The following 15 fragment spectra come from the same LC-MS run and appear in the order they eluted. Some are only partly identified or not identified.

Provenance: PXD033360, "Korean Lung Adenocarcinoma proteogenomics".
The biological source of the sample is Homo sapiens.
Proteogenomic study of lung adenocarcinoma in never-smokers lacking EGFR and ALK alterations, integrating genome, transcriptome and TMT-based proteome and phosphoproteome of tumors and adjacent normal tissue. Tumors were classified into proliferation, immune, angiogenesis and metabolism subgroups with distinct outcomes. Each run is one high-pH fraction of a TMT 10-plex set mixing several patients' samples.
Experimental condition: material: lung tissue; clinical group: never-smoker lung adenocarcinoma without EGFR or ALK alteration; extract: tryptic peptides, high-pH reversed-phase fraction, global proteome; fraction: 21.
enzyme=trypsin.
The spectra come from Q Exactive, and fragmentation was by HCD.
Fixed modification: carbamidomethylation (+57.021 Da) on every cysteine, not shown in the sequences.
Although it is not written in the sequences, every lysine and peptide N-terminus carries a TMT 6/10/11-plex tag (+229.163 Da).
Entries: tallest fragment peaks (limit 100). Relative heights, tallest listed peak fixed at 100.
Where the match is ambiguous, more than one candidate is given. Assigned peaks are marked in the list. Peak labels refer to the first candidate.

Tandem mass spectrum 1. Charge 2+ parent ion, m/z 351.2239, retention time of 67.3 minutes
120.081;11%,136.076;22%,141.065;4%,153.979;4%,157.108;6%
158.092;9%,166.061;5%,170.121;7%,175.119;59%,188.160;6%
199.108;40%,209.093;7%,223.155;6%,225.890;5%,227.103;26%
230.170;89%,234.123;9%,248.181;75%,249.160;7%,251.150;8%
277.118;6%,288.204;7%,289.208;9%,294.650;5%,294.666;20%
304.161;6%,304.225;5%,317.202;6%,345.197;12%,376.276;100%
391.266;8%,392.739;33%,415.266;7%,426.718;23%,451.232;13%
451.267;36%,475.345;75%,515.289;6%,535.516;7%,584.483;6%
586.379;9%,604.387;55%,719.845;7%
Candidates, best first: no confident match

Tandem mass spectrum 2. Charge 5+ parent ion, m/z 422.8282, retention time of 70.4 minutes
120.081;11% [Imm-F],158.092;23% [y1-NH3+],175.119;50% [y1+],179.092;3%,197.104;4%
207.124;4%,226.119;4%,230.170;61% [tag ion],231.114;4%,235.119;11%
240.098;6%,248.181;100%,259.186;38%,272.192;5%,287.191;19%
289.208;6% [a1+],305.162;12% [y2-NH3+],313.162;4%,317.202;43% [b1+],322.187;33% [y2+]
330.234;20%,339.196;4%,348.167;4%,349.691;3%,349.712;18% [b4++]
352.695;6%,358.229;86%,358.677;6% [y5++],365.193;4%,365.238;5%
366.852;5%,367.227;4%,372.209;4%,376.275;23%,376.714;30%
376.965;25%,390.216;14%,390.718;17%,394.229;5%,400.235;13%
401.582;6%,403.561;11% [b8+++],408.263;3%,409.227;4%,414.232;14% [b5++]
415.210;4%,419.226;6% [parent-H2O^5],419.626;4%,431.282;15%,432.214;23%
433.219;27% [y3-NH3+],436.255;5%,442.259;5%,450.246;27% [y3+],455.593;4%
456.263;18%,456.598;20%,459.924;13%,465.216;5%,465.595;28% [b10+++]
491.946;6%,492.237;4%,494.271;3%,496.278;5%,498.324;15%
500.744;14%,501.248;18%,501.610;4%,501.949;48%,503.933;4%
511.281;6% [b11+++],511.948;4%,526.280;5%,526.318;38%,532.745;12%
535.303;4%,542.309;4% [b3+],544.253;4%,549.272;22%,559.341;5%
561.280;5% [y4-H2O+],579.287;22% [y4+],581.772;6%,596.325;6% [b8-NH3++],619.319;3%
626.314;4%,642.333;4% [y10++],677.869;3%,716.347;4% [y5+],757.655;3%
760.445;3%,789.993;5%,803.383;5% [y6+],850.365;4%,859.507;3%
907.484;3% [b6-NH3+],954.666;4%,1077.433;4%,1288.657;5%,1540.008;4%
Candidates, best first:
#1 SPQREPQRVSHEQFR: high, 99%
Monoisotopic mass: 2109.1031 Da; Precursor error: +0.7 ppm; Bonds covered: 11 of 14

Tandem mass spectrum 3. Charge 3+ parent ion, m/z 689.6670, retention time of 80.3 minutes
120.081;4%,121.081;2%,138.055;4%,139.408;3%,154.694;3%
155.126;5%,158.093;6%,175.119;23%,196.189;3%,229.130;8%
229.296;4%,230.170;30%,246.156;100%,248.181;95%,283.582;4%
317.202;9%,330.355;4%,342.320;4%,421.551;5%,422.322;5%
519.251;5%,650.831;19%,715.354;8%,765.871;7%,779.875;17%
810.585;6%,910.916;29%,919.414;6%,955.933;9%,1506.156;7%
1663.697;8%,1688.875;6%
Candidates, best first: no confident match

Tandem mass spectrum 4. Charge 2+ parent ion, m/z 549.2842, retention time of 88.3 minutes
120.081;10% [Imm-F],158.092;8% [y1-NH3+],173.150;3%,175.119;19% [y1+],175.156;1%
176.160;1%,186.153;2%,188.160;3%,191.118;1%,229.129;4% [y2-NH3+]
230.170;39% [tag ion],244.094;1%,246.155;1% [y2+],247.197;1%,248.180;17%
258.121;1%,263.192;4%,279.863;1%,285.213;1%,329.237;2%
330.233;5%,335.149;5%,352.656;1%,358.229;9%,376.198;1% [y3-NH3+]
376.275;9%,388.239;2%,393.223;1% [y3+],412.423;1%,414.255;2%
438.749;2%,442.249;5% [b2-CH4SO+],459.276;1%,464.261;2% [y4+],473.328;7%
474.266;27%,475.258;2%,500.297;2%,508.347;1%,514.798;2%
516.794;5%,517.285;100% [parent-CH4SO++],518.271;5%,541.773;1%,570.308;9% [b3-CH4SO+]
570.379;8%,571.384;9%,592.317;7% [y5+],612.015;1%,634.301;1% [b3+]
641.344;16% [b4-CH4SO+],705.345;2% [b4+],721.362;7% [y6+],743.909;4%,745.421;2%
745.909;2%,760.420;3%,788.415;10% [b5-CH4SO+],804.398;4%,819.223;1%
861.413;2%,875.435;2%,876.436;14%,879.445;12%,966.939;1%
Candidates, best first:
#1 M[+15.9949]EQAFAR: fairly high, 90%
Monoisotopic mass: 1096.5538 Da; Precursor error: +0.0 ppm; Bonds covered: 6 of 6

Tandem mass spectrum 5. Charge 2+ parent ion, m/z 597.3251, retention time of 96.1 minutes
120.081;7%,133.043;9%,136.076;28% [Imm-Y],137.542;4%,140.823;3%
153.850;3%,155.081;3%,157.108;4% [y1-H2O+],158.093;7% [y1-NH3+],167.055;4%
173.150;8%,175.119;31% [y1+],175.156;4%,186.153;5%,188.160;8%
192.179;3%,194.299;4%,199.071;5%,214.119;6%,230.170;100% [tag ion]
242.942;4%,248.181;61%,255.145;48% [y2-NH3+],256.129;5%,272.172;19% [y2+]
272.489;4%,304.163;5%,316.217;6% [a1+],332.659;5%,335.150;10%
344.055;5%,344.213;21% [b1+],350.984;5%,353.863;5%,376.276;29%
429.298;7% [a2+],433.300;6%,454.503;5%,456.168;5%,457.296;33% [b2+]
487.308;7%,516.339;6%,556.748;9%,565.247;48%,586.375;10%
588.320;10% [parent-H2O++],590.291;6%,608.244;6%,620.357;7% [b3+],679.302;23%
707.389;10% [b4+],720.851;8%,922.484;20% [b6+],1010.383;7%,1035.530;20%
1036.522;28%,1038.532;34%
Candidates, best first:
#1 NLYSTNPR: medium, 80%
#2 other: very low, 20%

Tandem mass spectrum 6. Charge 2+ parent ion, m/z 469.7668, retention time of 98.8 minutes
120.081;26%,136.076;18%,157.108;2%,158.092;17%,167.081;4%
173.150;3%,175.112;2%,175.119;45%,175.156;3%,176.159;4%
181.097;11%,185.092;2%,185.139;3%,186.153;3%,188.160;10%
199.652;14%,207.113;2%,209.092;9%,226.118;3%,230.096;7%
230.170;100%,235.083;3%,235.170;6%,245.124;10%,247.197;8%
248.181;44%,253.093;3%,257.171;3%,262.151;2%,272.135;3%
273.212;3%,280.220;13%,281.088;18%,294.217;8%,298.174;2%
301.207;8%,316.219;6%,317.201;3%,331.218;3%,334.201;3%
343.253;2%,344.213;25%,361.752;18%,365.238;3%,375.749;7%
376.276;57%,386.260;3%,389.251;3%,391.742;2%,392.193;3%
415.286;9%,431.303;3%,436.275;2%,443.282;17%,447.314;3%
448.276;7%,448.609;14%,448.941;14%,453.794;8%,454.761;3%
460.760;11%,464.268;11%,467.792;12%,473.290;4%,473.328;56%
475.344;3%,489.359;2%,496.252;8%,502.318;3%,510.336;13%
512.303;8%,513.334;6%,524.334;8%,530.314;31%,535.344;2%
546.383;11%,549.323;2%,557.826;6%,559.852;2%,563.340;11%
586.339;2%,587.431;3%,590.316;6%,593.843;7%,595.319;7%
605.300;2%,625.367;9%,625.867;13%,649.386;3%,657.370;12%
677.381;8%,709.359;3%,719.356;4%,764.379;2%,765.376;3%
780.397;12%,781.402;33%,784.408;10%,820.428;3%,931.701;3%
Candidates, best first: none found

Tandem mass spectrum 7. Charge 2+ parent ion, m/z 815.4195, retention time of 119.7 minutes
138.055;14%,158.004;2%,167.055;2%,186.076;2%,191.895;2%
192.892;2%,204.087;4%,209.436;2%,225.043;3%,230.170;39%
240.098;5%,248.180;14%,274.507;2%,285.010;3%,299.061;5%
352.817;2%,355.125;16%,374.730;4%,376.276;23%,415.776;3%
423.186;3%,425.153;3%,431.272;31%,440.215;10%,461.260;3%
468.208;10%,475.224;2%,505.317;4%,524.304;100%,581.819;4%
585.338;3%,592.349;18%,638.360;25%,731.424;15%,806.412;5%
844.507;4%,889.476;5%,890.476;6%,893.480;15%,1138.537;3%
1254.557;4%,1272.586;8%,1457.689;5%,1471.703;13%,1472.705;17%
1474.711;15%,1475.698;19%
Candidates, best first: no reliable match

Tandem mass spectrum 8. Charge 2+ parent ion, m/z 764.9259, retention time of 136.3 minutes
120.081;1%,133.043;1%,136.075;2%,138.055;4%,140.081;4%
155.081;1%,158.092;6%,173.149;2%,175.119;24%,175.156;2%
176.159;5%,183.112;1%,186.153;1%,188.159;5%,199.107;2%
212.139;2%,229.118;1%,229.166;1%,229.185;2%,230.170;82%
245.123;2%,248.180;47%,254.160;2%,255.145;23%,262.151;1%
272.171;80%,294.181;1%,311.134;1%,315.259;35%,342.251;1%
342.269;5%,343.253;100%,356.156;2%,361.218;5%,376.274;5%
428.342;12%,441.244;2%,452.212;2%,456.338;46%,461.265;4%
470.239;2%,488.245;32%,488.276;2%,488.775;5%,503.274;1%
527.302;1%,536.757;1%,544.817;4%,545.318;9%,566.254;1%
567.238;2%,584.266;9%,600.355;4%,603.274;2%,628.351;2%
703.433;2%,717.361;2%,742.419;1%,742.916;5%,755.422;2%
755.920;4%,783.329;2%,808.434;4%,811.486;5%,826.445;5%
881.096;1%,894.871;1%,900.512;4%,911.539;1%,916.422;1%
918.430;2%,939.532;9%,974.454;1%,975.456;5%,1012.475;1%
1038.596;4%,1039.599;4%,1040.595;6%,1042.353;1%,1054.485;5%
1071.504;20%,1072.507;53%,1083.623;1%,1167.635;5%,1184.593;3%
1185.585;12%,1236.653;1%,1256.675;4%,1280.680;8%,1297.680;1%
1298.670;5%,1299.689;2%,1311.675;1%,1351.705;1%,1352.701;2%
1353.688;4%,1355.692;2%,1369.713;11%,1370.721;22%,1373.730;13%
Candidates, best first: no peptide assigned
A peptide near this m/z would explain some peaks: LIPGSNLDSEPR, charge 2, m/z 763.92; its peaks: 175.119 is y1+, 272.171 is y2+, 456.338 is b2+, 488.245 is y4+, 603.274 is y5+, 811.486 is b6+, 974.454 is y9+, 1039.599 is b8+, 1071.504 is y10+, 1184.593 is y11+

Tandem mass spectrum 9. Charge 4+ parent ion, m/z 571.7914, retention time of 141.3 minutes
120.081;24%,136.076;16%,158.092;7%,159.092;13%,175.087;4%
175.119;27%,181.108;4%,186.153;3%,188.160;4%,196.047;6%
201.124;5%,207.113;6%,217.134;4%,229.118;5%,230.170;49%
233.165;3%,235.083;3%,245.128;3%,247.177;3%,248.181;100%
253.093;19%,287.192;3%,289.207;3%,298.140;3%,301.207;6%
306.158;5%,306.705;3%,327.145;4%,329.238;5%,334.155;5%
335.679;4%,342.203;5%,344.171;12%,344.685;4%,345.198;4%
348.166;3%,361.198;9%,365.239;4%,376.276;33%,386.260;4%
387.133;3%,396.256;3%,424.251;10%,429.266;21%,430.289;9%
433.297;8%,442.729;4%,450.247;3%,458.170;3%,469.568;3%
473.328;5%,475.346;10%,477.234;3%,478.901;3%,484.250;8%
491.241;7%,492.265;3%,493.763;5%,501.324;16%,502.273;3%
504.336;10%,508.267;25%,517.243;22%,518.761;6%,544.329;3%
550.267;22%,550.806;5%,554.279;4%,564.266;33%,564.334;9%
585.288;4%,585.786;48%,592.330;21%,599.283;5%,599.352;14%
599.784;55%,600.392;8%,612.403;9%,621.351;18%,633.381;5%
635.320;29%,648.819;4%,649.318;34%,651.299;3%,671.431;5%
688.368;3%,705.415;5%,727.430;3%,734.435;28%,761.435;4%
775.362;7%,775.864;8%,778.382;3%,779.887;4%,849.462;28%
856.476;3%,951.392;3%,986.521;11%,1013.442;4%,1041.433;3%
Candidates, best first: not identified

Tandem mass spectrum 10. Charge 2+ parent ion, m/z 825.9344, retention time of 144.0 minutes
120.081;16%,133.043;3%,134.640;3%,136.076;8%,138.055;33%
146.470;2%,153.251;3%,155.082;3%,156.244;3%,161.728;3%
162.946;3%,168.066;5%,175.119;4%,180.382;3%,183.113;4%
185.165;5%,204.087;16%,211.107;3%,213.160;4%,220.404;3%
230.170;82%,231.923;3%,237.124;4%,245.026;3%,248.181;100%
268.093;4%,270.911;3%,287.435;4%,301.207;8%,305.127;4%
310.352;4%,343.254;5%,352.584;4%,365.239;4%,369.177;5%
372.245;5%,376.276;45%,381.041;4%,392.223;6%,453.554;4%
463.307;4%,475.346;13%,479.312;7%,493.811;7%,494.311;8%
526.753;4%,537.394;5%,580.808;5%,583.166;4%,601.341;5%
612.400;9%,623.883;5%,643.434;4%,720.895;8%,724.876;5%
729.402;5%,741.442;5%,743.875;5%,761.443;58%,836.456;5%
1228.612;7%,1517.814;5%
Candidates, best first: not identified

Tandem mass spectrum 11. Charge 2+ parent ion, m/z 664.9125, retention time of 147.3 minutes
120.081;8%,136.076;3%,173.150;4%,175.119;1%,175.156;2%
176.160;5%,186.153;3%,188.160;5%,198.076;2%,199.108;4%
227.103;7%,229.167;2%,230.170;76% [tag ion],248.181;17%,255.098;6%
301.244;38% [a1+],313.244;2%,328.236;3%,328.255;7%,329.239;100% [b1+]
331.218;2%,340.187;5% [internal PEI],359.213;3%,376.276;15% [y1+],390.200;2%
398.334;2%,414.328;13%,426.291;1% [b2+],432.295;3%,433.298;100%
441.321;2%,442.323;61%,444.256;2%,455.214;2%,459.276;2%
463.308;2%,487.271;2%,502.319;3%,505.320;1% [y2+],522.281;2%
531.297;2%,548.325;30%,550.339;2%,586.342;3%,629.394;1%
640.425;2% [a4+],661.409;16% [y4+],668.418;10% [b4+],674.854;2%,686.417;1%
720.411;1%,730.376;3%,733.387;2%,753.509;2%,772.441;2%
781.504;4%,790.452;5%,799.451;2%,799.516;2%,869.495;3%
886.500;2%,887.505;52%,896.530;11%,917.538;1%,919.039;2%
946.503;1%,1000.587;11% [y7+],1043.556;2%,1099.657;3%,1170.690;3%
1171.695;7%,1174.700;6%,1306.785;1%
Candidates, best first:
#1 VPEIVGEK: very low, 25%
#2 VPIEVGEK: very low, 15%
#3 other: low, 60%
These differ by one swap of neighbours.

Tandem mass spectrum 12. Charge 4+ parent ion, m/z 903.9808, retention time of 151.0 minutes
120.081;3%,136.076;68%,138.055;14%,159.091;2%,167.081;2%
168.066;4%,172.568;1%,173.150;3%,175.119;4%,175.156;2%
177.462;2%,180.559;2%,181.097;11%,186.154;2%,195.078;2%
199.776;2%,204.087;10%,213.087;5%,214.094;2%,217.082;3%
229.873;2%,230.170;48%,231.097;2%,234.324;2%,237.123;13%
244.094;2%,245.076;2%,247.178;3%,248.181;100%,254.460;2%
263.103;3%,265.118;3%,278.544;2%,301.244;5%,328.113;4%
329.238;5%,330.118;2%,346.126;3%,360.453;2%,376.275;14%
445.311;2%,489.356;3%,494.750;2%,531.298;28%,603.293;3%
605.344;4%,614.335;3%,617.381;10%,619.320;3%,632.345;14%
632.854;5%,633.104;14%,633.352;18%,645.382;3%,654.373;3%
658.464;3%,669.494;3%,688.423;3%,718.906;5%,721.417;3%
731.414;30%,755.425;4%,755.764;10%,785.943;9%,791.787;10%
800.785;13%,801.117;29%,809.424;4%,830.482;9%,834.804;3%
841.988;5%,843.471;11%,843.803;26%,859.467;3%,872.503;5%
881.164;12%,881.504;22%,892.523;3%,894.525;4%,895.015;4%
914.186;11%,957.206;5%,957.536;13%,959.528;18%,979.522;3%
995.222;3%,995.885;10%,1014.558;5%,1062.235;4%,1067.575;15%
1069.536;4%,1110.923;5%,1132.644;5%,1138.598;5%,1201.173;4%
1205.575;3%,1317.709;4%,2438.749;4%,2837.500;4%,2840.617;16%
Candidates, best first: no reliable match

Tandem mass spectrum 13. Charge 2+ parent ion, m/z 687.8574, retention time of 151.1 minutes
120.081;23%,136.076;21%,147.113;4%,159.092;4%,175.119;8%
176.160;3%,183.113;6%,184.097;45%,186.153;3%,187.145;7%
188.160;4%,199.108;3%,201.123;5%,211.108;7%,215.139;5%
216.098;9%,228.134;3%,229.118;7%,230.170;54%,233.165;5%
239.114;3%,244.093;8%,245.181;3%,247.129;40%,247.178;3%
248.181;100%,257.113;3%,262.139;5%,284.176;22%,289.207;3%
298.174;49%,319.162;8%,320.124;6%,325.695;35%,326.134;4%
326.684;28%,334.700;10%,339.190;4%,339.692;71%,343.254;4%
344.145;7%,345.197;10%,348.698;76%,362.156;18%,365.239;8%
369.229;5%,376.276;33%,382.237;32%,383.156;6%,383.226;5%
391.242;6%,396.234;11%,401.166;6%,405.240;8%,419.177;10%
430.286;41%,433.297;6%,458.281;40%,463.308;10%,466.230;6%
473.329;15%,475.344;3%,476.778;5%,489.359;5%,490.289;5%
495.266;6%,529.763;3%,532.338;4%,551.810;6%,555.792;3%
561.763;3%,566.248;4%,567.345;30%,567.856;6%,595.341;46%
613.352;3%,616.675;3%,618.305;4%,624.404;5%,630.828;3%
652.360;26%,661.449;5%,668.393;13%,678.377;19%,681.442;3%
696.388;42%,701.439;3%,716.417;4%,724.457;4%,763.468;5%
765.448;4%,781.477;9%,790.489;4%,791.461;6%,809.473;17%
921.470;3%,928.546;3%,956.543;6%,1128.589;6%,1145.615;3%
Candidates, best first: none found

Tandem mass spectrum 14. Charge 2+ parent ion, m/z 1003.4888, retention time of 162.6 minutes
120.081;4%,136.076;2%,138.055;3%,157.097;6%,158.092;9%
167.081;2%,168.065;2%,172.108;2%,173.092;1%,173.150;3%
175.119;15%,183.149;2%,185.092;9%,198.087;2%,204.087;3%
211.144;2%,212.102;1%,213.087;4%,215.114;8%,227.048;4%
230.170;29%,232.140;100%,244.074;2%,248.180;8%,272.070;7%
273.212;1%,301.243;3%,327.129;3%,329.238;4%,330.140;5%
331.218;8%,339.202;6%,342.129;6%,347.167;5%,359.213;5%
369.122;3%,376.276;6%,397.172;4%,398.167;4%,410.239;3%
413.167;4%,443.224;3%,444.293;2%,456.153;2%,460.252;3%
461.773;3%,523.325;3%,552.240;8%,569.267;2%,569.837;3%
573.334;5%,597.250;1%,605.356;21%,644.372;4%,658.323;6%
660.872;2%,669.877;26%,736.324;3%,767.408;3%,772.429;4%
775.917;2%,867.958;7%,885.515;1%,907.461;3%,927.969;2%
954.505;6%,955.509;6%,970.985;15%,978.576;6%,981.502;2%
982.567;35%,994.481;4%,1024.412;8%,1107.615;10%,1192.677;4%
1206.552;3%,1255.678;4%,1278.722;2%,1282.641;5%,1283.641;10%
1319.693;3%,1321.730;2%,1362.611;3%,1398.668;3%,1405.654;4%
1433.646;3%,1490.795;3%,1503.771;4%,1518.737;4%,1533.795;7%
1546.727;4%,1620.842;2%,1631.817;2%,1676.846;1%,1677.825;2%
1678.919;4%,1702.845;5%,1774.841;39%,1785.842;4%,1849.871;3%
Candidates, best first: unassigned

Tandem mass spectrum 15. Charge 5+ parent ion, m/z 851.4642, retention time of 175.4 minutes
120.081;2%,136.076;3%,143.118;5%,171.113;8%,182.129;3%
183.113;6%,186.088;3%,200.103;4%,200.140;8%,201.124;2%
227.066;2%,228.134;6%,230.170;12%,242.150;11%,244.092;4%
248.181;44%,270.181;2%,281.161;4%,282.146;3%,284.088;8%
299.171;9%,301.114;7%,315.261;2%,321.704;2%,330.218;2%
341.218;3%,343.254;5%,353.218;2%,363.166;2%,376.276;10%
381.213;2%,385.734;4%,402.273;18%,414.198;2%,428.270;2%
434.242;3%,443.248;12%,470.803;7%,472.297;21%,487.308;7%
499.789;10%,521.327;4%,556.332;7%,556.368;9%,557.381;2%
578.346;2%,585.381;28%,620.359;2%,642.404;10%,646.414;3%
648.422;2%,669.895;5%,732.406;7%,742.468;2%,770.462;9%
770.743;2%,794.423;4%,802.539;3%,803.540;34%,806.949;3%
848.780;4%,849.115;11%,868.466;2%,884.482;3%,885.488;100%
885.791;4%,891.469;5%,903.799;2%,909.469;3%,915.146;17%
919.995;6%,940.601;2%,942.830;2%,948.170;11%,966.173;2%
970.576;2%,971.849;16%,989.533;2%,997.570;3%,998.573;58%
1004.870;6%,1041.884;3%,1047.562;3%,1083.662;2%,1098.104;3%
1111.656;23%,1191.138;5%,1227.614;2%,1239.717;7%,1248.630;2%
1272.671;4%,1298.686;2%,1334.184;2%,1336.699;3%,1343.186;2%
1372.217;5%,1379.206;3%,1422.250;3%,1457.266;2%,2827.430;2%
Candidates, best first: none found